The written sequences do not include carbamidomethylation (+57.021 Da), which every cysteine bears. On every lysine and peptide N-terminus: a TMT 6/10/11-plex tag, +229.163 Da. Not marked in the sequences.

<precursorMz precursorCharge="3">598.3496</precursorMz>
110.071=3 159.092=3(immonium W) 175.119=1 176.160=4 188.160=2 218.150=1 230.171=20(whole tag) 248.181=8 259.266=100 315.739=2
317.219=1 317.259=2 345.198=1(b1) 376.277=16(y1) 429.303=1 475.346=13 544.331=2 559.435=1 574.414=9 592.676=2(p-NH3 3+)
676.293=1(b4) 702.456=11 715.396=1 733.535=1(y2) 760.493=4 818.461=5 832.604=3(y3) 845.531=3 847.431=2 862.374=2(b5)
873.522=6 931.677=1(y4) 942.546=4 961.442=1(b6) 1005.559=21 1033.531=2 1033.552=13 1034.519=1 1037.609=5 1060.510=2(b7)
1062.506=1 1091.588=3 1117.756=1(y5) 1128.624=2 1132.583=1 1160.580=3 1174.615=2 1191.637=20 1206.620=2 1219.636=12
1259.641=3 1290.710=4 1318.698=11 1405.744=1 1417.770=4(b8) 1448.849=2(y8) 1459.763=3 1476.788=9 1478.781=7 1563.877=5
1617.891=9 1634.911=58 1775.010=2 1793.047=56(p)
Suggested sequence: DGNCWVVKK
Probability: 90%
Modifications: only the fixed ones | Formula: C72[13C]12H136N17[15N]3O20S | Calculated mass: 1792.0274 Da | Cleavages seen: 6 of 8 | Protein match: Spore coat protein G (cotG, P39801) | Location: 184-192 | Protein's organism: Bacillus subtilis | Precursor neutral mass: 1792.027 Da | Order not shown by the fragments: G2-C4

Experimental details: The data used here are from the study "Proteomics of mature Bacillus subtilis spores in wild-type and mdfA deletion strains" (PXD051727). Origin (species): Bacillus subtilis PY79. The sample: strain: PY79; material: mature spores; extract: high pH reversed-phase peptide fraction; fraction: 6. Digestion enzyme: trypsin. These spectra were measured on Orbitrap Fusion.